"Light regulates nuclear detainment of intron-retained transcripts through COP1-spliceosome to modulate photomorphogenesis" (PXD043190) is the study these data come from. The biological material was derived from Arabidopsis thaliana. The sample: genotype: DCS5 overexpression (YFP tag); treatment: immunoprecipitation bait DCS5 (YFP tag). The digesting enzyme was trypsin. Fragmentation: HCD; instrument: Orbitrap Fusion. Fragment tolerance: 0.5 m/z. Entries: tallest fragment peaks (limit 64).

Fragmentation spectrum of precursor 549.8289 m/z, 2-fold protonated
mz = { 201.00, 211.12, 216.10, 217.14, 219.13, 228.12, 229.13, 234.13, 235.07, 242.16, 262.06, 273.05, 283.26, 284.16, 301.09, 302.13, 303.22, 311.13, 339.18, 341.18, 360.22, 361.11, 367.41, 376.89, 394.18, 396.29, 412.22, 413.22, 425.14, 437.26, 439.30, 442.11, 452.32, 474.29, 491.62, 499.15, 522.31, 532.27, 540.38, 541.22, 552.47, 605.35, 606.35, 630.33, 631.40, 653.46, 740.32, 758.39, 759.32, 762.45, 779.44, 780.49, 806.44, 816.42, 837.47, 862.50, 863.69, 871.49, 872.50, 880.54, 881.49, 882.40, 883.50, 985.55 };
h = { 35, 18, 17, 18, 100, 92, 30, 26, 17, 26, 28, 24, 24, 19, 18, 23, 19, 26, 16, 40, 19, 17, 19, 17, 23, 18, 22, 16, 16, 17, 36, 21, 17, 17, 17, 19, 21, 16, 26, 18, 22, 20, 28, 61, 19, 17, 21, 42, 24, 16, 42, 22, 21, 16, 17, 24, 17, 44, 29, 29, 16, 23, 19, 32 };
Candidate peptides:
1. LNLKPGGVTSL	99%
Modified residues: none
Mass error: -1.1 ppm
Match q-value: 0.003
Precursor neutral mass: 1097.643 Da
Termini: one end was not made by the enzyme
Identified fragments: 219.13 is y2, 630.33 is y7, 758.39 is y8, 871.49 is y9, 985.55 is y10, 228.12 is b2, 341.18 is b3, 779.44 is b8, 880.54 is b9, 302.13 is y3-H2O, 211.12 is b2-NH3, 452.32 is b4-NH3, 605.35 is b6-H2O, 606.35 is b6-NH3, 762.45 is b8-NH3, 862.50 is b9-H2O, 631.40 is y7 iso1, 759.32 is y8 iso1, 780.49 is b8 iso1, 872.50 is y9 iso1, 881.49 is b9 iso1